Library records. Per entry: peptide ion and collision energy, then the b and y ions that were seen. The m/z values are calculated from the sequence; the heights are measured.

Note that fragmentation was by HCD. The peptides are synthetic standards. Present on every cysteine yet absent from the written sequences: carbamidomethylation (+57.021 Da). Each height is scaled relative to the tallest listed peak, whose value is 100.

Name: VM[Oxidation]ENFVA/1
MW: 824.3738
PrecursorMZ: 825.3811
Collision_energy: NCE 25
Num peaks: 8
247.111 9 b2+
376.154 11 b3+
450.235 3 y4+
490.197 18 b4+
579.277 9 y5+
637.265 95 b5+
726.313 1 y6+
736.333 100 b6+

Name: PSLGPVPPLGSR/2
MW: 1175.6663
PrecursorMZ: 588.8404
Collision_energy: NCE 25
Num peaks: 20
175.119 1 y1+
185.092 22 b2+
298.176 19 b3+
313.685 9 y6++
319.172 3 y3+
355.198 31 b4+
411.745 9 y8++
440.256 8 y9++
496.798 12 y10++
529.309 5 y5+
540.314 5 y11++
551.319 35 b6+
626.362 100 y6+
648.372 1 b7+
725.430 5 y7+
822.483 79 y8+
858.508 1 b9+
879.505 79 y9+
992.589 29 y10+
1079.621 16 y11+

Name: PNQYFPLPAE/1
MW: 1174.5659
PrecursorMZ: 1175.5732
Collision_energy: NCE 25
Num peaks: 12
212.103 9 b2+
316.150 82 y3+
340.162 45 b3+
503.225 37 b4+
526.287 87 y5+
650.293 100 b5+
673.356 46 y6+
747.346 21 b6+
836.419 7 y7+
860.430 90 b7+
957.483 5 b8+
1028.520 18 b9+

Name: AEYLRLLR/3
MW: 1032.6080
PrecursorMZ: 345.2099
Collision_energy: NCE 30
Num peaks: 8
175.119 24 y1+
201.087 7 b2+
279.198 8 y4++
288.203 5 y2+
335.740 15 y5++
401.287 13 y3+
417.271 100 y6++
481.793 58 y7++

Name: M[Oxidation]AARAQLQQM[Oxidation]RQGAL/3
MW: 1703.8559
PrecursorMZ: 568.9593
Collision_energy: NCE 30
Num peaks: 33
132.102 84 y1+
203.139 23 y2+
219.080 27 b2+
223.613 3 b4++
259.131 3 b5++
260.160 4 y3+
290.117 5 b3+
323.160 72 b6++
346.181 1 y6++
379.703 39 b7++
388.219 41 y4+
410.211 10 y7++
443.732 33 b8++
446.218 7 b4+
474.240 7 y8++
507.761 15 b9++
517.255 9 b5+
530.782 6 y9++
544.320 36 y5+
645.314 86 b6+
659.329 15 b11++
691.356 63 y6+
708.380 11 y12++
723.359 28 b12++
743.899 63 y13++
751.869 82 b13++
758.398 64 b7+
779.418 38 y14++
787.388 100 b14++
819.414 95 y7+
886.456 21 b8+
947.473 26 y8+
1060.557 6 y9+

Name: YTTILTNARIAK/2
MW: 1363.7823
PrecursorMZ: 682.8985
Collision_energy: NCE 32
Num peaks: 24
147.113 6 y1+
218.150 6 y2+
265.118 18 b2+
331.234 2 y3+
366.166 11 b3+
387.235 2 y7++
443.777 11 y8++
479.250 6 b4+
487.335 4 y4+
500.319 8 y9++
550.843 23 y10++
558.372 8 y5+
574.327 3 b10++
592.334 3 b5+
601.367 12 y11++
672.415 23 y6+
773.463 83 y7+
886.547 100 y8+
999.631 28 y9+
1034.563 3 b9+
1100.679 39 y10+
1147.647 2 b10+
1201.726 6 y11+
1218.684 5 b11+

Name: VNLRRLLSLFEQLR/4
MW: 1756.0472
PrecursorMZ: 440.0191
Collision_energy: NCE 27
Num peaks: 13
175.119 8 y1+
208.634 1 y3++
288.203 12 y2+
318.207 1 b8+++
346.690 2 y5++
416.262 26 y3+
476.806 22 b8++
533.348 100 b9++
545.304 25 y4+
606.882 48 b10++
671.404 13 b11++
692.373 2 y5+
735.433 2 b12++

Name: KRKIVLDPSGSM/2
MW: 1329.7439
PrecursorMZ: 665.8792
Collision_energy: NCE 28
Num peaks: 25
150.058 8 y1+
237.090 7 y2+
285.203 2 b2+
294.112 3 y3+
381.144 3 y4+
413.298 2 b3+
427.285 6 b7++
475.811 4 b8++
478.197 99 y5+
519.327 17 b9++
526.382 7 b4+
547.838 20 b10++
591.354 53 b11++
593.224 10 y6+
601.832 1 y11++
625.451 9 b5+
706.308 2 y7+
738.535 15 b6+
805.376 2 y8+
853.562 100 b7+
918.460 2 y9+
950.615 2 b8+
1037.647 3 b9+
1046.555 2 y10+
1094.668 6 b10+

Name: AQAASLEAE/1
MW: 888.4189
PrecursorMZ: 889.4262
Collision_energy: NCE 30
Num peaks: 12
148.060 9 y1+
200.103 71 b2+
219.098 13 y2+
271.140 100 b3+
342.177 44 b4+
348.140 10 y3+
429.209 25 b5+
461.224 7 y4+
542.293 22 b6+
548.256 7 y5+
671.336 22 b7+
742.373 9 b8+

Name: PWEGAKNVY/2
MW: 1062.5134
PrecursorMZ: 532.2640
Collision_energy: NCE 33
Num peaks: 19
182.081 33 y1+
281.150 16 y2+
284.139 100 b2+
335.171 4 b6++
392.193 26 b7++
395.193 3 y3+
413.182 35 b3+
441.727 61 b8++
470.203 7 b4+
483.738 8 y8++
523.287 17 y4+
541.241 25 b5+
594.325 5 y5+
651.346 45 y6+
669.336 46 b6+
780.389 76 y7+
783.378 23 b7+
882.447 25 b8+
966.468 57 y8+

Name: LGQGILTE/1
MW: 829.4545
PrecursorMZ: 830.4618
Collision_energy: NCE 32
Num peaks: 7
148.060 6 y1+
171.113 21 b2+
249.108 22 y2+
299.171 61 b3+
356.193 100 b4+
362.192 11 y3+
469.277 40 b5+

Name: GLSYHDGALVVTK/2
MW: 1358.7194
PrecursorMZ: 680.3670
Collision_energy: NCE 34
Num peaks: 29
147.113 52 y1+
171.113 19 b2+
248.160 100 y2+
258.145 25 b3+
347.229 40 y3+
421.208 2 b4+
446.297 11 y4+
457.722 4 b9++
470.267 50 y9++
507.256 3 b10++
551.798 13 y10++
558.267 14 b5+
559.381 4 y5+
595.314 26 y11++
607.314 2 b12++
630.419 2 y6+
651.856 4 y12++
673.294 15 b6+
687.440 20 y7+
730.315 6 b7+
801.353 40 b8+
802.467 31 y8+
914.437 65 b9+
939.526 31 y9+
1013.505 58 b10+
1102.589 5 y10+
1112.573 18 b11+
1189.621 8 y11+
1213.621 3 b12+

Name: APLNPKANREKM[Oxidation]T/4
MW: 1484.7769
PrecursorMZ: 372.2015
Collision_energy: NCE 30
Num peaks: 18
120.066 13 y1+
169.097 6 b2+
267.101 10 y2+
364.194 8 y9+++
395.196 3 y3+
402.208 8 y10+++
433.213 15 y7++
439.903 11 y11+++
472.254 34 y12+++
497.261 17 y8++
545.787 100 y9++
602.809 39 y10++
659.351 18 y11++
680.340 1 y5+
794.383 6 y6+
865.420 20 y7+
993.515 4 y8+
1090.567 4 y9+

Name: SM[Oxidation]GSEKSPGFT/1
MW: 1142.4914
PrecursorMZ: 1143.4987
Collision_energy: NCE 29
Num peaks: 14
235.075 7 b2+
267.134 2 y2+
292.096 5 b3+
379.128 8 b4+
421.208 15 y4+
508.171 20 b5+
508.240 9 y5+
723.298 100 b7+
765.378 4 y7+
820.351 3 b8+
852.410 2 y8+
877.372 4 b9+
909.431 6 y9+
1024.440 17 b10+